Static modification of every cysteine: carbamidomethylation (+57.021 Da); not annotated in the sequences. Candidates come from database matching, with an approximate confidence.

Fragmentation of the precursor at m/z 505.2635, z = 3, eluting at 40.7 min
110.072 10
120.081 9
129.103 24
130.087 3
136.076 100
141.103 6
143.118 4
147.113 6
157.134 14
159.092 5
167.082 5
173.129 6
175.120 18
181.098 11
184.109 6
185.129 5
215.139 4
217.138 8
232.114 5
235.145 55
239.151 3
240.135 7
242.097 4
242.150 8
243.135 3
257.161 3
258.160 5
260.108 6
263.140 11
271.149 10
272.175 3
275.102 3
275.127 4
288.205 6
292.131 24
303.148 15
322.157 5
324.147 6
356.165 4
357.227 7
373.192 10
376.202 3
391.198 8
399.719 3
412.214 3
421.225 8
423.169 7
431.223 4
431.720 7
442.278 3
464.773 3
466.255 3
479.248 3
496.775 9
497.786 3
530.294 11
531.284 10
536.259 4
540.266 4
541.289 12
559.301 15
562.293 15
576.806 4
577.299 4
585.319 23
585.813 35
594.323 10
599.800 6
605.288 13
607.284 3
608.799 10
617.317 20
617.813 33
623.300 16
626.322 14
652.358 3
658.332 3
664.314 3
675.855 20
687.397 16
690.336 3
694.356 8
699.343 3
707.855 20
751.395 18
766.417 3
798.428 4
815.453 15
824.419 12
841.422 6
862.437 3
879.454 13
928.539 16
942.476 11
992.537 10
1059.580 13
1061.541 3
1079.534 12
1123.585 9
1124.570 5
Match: VYQMLQKW[Oxidation]VM[Oxidation]R
Estimated probability: 0.90
Mods: oxidation on W8 and oxidation on M10 | Elemental formula: C68H108N18O17S2 | Theoretical neutral mass: 1512.7581 Da | Error: +7.0 ppm | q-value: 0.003 | Residues whose order the peaks leave open: none
Labelled peaks: 136.076 is Y immonium, 159.092 is W immonium, 175.120 is y1, 232.114 is internal QM-CO, 235.145 is a2, 242.150 is internal LQ, 257.161 is internal QK, 258.160 is y2-CH4SO, 260.108 is internal QM, 263.140 is b2, 292.131 is internal YQ, 322.157 is y2, 357.227 is y3-CH4SO, 373.192 is b3-H2O, 376.202 is y5(2+), 391.198 is b3, 421.225 is y3, 423.169 is internal YQM, 431.720 is y6-NH3(2+), 464.773 is y7-CH4SO(2+), 496.775 is y7(2+), 530.294 is y8-CH4SO(2+), 536.259 is internal YQML, 559.301 is y4-CH4SO, 562.293 is y8(2+), 594.323 is y9-CH4SO(2+), 605.288 is y4-H2O, 617.317 is b5-H2O, 617.813 is y9-NH3(2+), 623.300 is y4, 626.322 is y9(2+), 675.855 is y10-CH4SO(2+), 687.397 is y5-CH4SO, 699.343 is y10-NH3(2+), 707.855 is y10(2+), 751.395 is y5, 815.453 is y6-CH4SO, 862.437 is y6-NH3, 879.454 is y6, 928.539 is y7-CH4SO, 992.537 is y7, 1059.580 is y8-CH4SO, 1123.585 is y8

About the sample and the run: This one is from Homo sapiens. Recorded for this sample: strain: HEK293T; material: cells; genotype: overexpression of Flag-tagged human RIPK1; treatment: anti-Flag pull-down of Flag-RIPK1; extract: anti-Flag immunoprecipitate, in-gel tryptic digest. The protein sample was treated with trypsin for digestion. The instrument was Orbitrap Fusion, and the fragmentation method was HCD.